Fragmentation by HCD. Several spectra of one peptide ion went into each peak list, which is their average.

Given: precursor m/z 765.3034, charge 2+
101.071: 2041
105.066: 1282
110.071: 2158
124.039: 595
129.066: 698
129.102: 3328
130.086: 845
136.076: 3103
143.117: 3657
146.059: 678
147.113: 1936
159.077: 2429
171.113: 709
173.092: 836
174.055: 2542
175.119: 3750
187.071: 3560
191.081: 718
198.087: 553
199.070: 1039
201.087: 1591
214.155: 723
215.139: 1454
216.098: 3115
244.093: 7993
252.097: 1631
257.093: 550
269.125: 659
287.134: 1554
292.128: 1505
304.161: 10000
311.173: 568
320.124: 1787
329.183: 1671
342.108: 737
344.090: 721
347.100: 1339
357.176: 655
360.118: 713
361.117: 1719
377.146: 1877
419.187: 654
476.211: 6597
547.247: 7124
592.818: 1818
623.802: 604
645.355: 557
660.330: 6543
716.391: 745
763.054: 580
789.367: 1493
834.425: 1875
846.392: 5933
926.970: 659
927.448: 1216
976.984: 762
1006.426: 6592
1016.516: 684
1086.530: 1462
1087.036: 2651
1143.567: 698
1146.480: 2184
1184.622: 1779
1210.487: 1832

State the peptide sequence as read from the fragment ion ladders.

Precursor: m/z 765.3034; charge: 2+; neutral mass: 1528.592 Da.

Reading from the C-terminal end, the y series starts at water plus a proton (19.018):
y1 175.119: +156.101 = R
y2 304.161: +129.042 = E
y3 419.187: +115.026 = D
y4 476.211: +57.024 = G
y5 547.247: +71.036 = A
y6 660.330: +113.083 = L/I
y7 789.367: +129.037 = E
y8 846.392: +57.025 = G
y 1006.426: +160.034 = a gap that could be C + G
y 1210.487: +204.061 = a gap that could be C + T, or G + M(+15.99)
Remaining mass between the last y ion and MH+: 319.11 = a stretch of undetermined residues

The b series goes from the N-terminus, and its starting value is a proton (1.007):
b 320.124: +319.117 = a stretch of undetermined residues
b 377.146: +57.022 = G

From b 377.146, y 1006.426 and the neutral mass: 147.03 = M(+15.99)

Together the steps give [319.117]GM[Oxidation][160.034]GELAGDER, with each open stretch written as its mass. Leu and Ile weigh the same, so both are written L.

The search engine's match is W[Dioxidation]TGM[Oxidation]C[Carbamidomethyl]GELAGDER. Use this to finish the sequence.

319.117: W[Dioxidation]T, 319.117 by calculation
160.034: C[Carbamidomethyl], 160.031 by calculation
Total: 1528.592 Da calculated, 1528.592 Da from the precursor.

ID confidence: 99%
Identified fragments:
m/z 101.071: internal-AG-CO
m/z 129.066: internal-AG
m/z 159.077: internal-TG
m/z 175.119: y1
m/z 187.071: internal-GE
m/z 191.081: a1
m/z 244.093: internal-AGD
m/z 287.134: y2-NH3
m/z 292.128: a2
m/z 304.161: y2
m/z 320.124: b2
m/z 347.100: internal-C[Carbamidomethyl]GE
m/z 357.176: internal-LAGD
m/z 377.146: b3
m/z 419.187: y3
m/z 476.211: y4
m/z 547.247: y5
m/z 660.330: y6
m/z 789.367: y7
m/z 846.392: y8
m/z 1006.426: y9
m/z 1146.480: y11-CH4SO
m/z 1210.487: y11